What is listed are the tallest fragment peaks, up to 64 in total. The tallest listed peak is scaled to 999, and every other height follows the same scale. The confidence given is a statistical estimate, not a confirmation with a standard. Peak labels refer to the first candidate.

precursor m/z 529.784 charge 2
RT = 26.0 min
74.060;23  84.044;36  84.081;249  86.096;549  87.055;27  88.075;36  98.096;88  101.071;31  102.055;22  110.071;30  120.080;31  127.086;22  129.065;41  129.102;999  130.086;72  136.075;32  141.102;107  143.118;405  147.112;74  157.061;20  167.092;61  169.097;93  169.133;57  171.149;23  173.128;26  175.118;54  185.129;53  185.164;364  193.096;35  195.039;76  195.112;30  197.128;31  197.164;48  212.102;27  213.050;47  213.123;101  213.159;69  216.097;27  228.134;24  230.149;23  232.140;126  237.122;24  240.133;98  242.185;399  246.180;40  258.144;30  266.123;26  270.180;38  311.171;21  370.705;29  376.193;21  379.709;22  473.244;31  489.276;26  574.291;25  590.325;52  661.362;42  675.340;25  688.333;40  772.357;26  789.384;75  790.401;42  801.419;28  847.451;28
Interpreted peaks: y1 175.118; y3 376.193; y4 473.244; y5 574.291; y6 688.333; y7 801.419; b2 258.144; b2-H2O 240.133; a1 143.118; a2 230.149; Imm-T 74.060; Imm-L/I 86.096; Imm-N 87.055
Potential peptides:
  [Carbamidomethyl]-LSINTPNSR (likely)
Measured neutral mass: 1057.553 Da

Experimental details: Sample conditions: genotype: wild type. The digesting enzyme was trypsin. Fragmentation = HCD.